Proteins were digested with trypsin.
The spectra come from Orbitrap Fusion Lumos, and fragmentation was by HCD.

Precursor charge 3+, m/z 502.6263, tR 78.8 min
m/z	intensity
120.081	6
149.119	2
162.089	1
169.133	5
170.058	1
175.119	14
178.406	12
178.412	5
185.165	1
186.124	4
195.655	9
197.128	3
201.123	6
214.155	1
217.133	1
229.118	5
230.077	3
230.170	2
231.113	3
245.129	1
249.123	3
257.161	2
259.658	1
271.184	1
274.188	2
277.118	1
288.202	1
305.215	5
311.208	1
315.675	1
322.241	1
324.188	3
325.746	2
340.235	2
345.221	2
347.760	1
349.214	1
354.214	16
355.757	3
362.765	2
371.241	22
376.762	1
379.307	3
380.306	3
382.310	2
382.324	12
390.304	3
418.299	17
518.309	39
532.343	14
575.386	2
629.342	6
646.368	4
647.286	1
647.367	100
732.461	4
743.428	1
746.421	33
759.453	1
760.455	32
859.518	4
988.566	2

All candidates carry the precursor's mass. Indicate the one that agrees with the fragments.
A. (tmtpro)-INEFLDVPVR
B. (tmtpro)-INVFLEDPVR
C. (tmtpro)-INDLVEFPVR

C ((tmtpro)-INDLVEFPVR). The counts of b and y ions that match are 6 for A, 6 for B and 13 for C.

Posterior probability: 99%
Fragment ions: {"b3": 647.367, "y4": 518.309, "y6": 746.421, "b4": 760.455, "y3": 371.241, "b1": 418.299, "y3-NH3": 354.214, "b2": 532.343, "y1": 175.119, "y5-H2O": 629.342, "immonium F": 120.081, "int(DL-CO)": 201.123, "cleaved tag": 305.215, "int(DL)": 229.118, "int(PV-CO)": 169.133, "y3++": 186.124, "a4": 732.461, "b5": 859.518, "int(PV)": 197.128, "a1": 390.304, "int(EF-CO)": 249.123, "int(ND)": 230.077, "y2": 274.188, "b6": 988.566, "y2-NH3": 257.161, "int(EF)": 277.118, "b4-NH3": 743.428, "int(FP)": 245.129, "y4++": 259.658, "int(FP-CO)": 217.133}